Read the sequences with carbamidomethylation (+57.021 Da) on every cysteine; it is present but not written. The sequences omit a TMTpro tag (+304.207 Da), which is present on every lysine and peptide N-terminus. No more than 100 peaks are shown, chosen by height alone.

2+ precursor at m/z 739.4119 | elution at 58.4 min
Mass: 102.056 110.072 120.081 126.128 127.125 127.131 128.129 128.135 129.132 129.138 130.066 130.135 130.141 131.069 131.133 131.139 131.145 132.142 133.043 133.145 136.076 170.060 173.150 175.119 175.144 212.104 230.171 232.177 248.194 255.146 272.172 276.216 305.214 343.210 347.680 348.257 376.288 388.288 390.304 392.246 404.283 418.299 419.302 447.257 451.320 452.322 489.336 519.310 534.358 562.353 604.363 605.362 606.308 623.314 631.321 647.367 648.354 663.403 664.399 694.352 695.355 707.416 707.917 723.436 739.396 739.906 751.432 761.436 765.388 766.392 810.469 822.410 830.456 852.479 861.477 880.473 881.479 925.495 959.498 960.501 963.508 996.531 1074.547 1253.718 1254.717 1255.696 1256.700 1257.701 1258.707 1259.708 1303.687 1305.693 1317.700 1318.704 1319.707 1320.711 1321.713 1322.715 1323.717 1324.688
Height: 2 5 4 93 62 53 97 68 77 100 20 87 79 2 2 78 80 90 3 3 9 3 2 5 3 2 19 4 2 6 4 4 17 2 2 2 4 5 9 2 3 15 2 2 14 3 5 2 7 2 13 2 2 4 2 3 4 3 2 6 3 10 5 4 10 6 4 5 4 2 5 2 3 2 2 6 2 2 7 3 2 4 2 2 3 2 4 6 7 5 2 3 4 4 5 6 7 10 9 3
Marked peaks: 175.119 y1; 272.172 y2; 343.210 y3; 830.456 y7; 959.498 y8; 404.283 b1; 519.310 b2; 648.354 b3; 761.436 b4; 1303.687 b9; 255.146 y2-NH3; 376.288 a1; 102.056 imm. E; 133.043 imm. C(cam); 305.214 tag ion; 126.128 reporter ion; 127.125 reporter ion; 127.131 reporter ion; 128.129 reporter ion; 128.135 reporter ion; 129.132 reporter ion; 129.138 reporter ion; 130.135 reporter ion; 130.141 reporter ion; 131.133 reporter ion; 131.139 reporter ion; 131.145 reporter ion; 132.142 reporter ion; 133.145 reporter ion; 960.501 y8 13C
Match: VDEIITCAPR
Confidence: fairly confident
Modified residues: only the fixed ones
Theoretical neutral mass: 1476.7931 Da
Precursor error: +10.9 ppm
Share of listed intensity explained: 76%
Bonds covered: 7 of 9
Protein match: T-complex protein 1 subunit beta (CCT2, Q940P8)

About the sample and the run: Source species: Arabidopsis thaliana. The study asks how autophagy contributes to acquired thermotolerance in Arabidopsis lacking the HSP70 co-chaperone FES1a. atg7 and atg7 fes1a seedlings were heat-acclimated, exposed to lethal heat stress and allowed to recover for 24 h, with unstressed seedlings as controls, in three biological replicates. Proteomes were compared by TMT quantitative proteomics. Sample details: material: seedlings; medium: MS solid medium. Enzyme used for proteolysis: trypsin. Tandem mass spectra were obtained on Q Exactive HF by means of HCD fragmentation.